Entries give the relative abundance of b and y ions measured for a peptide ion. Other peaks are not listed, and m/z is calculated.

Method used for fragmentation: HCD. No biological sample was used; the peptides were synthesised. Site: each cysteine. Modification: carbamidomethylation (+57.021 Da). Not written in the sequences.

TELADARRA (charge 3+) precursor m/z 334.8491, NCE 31
201.632,37% <y3(2+)>
231.098,12% <b2>
237.151,100% <y4(2+)>
246.156,7% <y2>
294.664,14% <y5(2+)>
330.183,14% <y6(2+)>
386.725,44% <y7(2+)>
451.246,19% <y8(2+)>
473.294,3% <y4>
588.321,3% <y5>
659.358,2% <y6>

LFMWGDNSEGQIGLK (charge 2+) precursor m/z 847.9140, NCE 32
147.113,21% <y1>
260.197,7% <y2>
261.160,100% <b2>
317.218,27% <y3>
392.200,11% <b3>
430.302,20% <y4>
558.361,4% <y5>
578.280,4% <b4>
615.382,29% <y6>
635.301,4% <b5>
652.318,6% <y12(2+)>
744.425,12% <y7>
831.457,16% <y8>
945.500,20% <y9>
1060.527,19% <y10>
1117.548,76% <y11>
1303.628,32% <y12>
1434.668,13% <y13>
1435.631,9% <b13>

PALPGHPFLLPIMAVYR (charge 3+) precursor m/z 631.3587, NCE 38
169.097,64% <b2>
175.119,32% <y1>
282.181,19% <b3>
287.161,12% <b6(2+)>
335.687,5% <b7(2+)>
338.182,5% <y2>
409.221,18% <b8(2+)>
425.236,6% <y7(2+)>
436.255,6% <b5>
437.251,8% <y3>
465.763,6% <b9(2+)>
508.288,22% <y4>
573.314,26% <b6>
639.328,37% <y5>
670.367,1% <b7>
752.412,20% <y6>
805.947,2% <y14(2+)>
817.436,10% <b8>
849.465,100% <y7>
930.520,8% <b9>
962.549,19% <y8>
1043.604,4% <b10>
1075.633,12% <y9>
1222.702,5% <y10>
1319.754,34% <y11>

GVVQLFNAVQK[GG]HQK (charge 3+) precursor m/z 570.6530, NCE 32
147.113,8% <y1>
157.097,37% <b2>
256.166,16% <b3>
275.171,11% <y2>
384.224,3% <b4>
391.717,3% <y5(2+)>
412.230,25% <y3>
441.251,8% <y6(2+)>
476.770,13% <y7(2+)>
497.308,4% <b5>
533.791,33% <y8(2+)>
607.325,81% <y9(2+)>
654.368,27% <y4>
663.867,100% <y10(2+)>
727.897,40% <y11(2+)>
777.431,50% <y12(2+)>
782.427,46% <y5>
881.495,35% <y6>
952.532,27% <y7>
1066.575,33% <y8>
1213.644,22% <y9>
1326.728,7% <y10>

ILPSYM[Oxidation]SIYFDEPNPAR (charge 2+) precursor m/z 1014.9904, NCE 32
175.119,10% <y1>
227.175,13% <b2>
246.156,2% <y2>
343.209,18% <y3>
457.252,4% <y4>
554.305,66% <y5>
683.347,60% <y6>
721.359,1% <b6>
798.374,31% <y7>
808.391,3% <b7>
809.864,1% <y13(2+)>
901.906,30% <y15(2+)>
921.475,1% <b8>
945.442,48% <y8>
958.448,2% <y16(2+)>
1108.506,100% <y9>
1221.590,19% <y10>
1308.622,40% <y11>
1455.657,8% <y12>
1618.721,3% <y13>
1705.753,3% <y14>
1802.805,3% <y15>